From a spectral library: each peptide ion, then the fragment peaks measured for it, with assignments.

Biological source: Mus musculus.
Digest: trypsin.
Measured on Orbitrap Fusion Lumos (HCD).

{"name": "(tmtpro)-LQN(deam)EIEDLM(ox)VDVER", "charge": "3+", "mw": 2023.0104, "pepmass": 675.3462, "ions": [[101.071, 12, "Imm-Q"], [102.055, 17, "Imm-E"], [110.071, 40], [120.081, 51], [136.076, 21], [175.119, 30, "y_1"], [178.261, 100], [201.124, 24], [203.103, 40], [212.103, 20], [215.139, 16], [227.066, 11], [229.118, 21], [230.171, 23], [231.098, 80], [305.214, 37, "cleaved tag"], [323.225, 38], [335.150, 19], [358.163, 16, "internal N(deam)EI"], [388.289, 28], [403.230, 27, "y_3"], [403.851, 11], [418.299, 43, "b_1"], [451.320, 65], [504.309, 29], [518.258, 23, "y_4"], [546.357, 47, "b_2"], [550.389, 15], [556.682, 23], [562.354, 12], [588.383, 14], [592.254, 23], [617.330, 24, "y_5"], [645.780, 20], [649.310, 11], [657.425, 24], [661.378, 22], [662.326, 56], [668.361, 25], [691.320, 25], [700.365, 25, "y_6-CH4SO"], [762.356, 37], [764.366, 24, "y_6"], [790.428, 90, "b_4"], [813.447, 18, "y_7-CH4SO"], [814.462, 11], [831.508, 12], [867.456, 33], [868.458, 37], [877.422, 42], [891.397, 36], [903.515, 16, "b_5"], [926.520, 13], [928.472, 25, "y_8-CH4SO"], [932.514, 15], [933.017, 26], [935.530, 27], [981.546, 14], [992.476, 17, "y_8"], [993.476, 17, "y_8 isotope"], [1020.445, 50], [1057.520, 16, "y_9-CH4SO"], [1119.501, 29], [1147.582, 13, "b_7"]]}
Confidence in the match: 98%

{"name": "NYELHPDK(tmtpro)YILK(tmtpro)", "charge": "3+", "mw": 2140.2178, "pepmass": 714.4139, "ions": [[110.071, 53, "Imm-H"], [120.081, 10], [136.076, 17, "Imm-Y"], [175.119, 20], [178.054, 14], [178.257, 27], [210.026, 14], [223.155, 10], [230.170, 57], [232.177, 9], [250.119, 25, "a_2"], [251.151, 9], [261.087, 8, "b_2-NH3"], [278.114, 46, "b_2"], [305.215, 41, "cleaved tag"], [323.225, 26], [348.258, 12], [388.288, 22], [406.262, 9], [407.156, 55, "b_3"], [418.299, 12], [440.284, 8], [451.321, 75, "y_1"], [499.195, 8], [519.348, 8], [520.241, 12, "b_4"], [522.359, 21], [548.376, 10], [564.405, 32, "y_2"], [576.370, 9], [612.277, 10], [621.427, 10], [629.307, 17, "a_5"], [636.931, 19, "y_5++"], [645.394, 9, "internal PDK(tmtpro)"], [657.302, 13, "b_5"], [664.376, 22], [681.400, 28], [689.449, 8], [694.442, 13, "y_6++"], [732.877, 7, "b_9++"], [742.470, 17], [742.972, 100, "y_7++"], [760.449, 9], [780.460, 8], [808.458, 15, "internal PDK(tmtpro)Y"], [811.500, 13, "y_8++"], [840.552, 11, "y_4"], [845.505, 7], [868.037, 10, "y_9++"], [899.495, 9], [962.546, 9], [991.094, 16], [992.101, 44], [992.605, 60], [1019.568, 13], [1034.625, 9, "internal PDK(tmtpro)YIL"], [1269.684, 7], [1270.703, 10], [1327.808, 27], [1328.811, 36], [1826.049, 8], [1827.062, 10], [1829.059, 11]]}
Confidence in the match: 99%